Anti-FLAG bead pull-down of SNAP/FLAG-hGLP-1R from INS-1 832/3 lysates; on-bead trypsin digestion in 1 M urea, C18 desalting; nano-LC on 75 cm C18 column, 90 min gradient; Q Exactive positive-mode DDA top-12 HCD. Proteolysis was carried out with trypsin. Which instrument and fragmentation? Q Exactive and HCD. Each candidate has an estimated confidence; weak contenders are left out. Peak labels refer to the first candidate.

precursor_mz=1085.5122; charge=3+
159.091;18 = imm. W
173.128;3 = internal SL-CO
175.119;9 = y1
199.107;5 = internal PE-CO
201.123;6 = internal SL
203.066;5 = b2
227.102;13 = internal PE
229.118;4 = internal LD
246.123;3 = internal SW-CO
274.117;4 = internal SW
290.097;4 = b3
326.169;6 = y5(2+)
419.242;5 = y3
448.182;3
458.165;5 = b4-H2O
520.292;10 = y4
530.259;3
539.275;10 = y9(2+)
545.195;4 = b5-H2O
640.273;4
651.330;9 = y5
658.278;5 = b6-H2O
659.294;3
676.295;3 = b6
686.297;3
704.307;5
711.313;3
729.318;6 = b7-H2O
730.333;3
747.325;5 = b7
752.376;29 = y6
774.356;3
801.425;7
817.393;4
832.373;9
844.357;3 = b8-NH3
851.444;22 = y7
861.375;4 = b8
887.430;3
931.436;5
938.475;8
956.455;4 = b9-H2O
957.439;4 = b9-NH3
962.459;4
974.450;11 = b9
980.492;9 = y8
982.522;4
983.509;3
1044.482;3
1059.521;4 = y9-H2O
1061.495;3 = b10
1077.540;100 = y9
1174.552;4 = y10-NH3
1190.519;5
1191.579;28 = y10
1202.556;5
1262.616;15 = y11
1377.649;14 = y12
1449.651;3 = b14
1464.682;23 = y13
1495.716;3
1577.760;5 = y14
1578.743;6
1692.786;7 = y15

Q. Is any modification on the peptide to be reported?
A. None to report.

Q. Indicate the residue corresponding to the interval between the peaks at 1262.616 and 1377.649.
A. The step is 115.033; aspartate (D) has residue mass 115.027 and matches it.

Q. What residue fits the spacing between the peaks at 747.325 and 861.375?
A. The gap equals 114.050 and corresponds to asparagine (N), which has a residue mass of 114.043.

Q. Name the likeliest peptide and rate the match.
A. {"SDSWSLANLSSTAELDLSDANPEVTMTMLR": "confident"}

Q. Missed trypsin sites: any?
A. No, none.

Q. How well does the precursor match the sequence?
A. Calculated m/z: 1085.5112; error: +0.9 ppm.

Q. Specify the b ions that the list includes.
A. b2, b3, b6, b7, b8, b9, b10 and b14.